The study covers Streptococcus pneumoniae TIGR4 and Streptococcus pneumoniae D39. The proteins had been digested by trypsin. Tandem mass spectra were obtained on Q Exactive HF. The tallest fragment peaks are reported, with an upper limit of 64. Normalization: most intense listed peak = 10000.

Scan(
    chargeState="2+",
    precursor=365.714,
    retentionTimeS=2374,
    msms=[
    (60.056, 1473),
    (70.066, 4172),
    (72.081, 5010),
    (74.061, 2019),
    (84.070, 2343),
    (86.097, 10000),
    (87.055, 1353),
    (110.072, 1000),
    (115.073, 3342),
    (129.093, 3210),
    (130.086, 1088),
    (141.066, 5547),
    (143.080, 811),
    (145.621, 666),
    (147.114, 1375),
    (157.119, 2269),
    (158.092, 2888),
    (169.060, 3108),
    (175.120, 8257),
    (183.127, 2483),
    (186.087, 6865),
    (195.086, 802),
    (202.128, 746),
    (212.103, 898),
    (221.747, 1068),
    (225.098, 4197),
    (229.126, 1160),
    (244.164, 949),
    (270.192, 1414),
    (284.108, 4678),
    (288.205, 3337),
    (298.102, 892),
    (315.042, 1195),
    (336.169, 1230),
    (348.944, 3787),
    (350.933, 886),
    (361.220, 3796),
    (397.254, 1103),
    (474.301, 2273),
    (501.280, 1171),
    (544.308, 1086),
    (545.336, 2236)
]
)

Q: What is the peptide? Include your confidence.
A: GGAALSVR, probability 95%

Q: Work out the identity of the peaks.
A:
ion	m/z
y1	175.120
y3	361.220
y4	474.301
y5	545.336
b3	186.087
a2	87.055
a3	158.092
immonium V	72.081
immonium L/I	86.097

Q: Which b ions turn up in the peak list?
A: b3.

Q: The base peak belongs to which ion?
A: The peak at m/z 86.097 is assigned to immonium L/I, which represents the immonium ion of leucine or isoleucine.